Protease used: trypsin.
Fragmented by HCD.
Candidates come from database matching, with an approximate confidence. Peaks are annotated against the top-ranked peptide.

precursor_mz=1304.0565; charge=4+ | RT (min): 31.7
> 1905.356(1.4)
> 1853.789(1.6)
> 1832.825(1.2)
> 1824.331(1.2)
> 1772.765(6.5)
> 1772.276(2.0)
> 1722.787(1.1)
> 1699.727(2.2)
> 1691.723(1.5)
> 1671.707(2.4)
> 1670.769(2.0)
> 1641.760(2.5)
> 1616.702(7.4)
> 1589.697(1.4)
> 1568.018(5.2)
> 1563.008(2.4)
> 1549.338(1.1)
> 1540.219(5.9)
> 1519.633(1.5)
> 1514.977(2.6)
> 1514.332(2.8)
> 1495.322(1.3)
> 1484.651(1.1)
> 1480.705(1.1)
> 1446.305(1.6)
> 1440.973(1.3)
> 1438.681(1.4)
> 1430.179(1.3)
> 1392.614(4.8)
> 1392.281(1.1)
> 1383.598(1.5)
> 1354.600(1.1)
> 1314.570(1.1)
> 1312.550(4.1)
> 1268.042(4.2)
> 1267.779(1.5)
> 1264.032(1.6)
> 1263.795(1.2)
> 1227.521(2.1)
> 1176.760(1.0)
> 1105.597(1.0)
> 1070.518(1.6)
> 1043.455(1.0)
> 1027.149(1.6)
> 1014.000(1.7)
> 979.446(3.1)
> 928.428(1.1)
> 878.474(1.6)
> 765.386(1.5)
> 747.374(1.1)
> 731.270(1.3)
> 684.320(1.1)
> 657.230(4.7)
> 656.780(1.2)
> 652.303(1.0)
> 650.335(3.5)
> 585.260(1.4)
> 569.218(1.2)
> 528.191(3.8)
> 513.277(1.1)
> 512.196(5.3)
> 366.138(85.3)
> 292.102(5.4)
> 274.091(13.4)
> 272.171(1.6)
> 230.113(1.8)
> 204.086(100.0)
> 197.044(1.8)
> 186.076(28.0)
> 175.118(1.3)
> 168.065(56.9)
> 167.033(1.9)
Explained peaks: 168.065 HexNAc-2H2O oxonium; 186.076 HexNAc-H2O oxonium; 204.086 HexNAc oxonium; 230.113 internal-GTA; 366.138 HexHexNAc oxonium; 512.196 HexHexNAcFuc oxonium; 513.277 y5; 528.191 Hex2HexNAc oxonium; 650.335 y6; 652.303 b7; 656.780 y12^2; 747.374 b8-18; 765.386 b8; 878.474 b9; 928.428 y8; 1027.149 Y1^3; 1043.455 y9; 1105.597 b11; 1312.550 y12; 1383.598 y13; 1438.681 Y0^2; 1484.651 y14; 1540.219 Y1^2; 1641.760 Y2^2; 1722.787 Y3^2
Hits:
* AEIHGGSLINLTWTAPGDDYDHGTAHK carrying about 2337 Da of N-glycan of unsettled composition - high, 90%
Observed mass: 5212.197 Da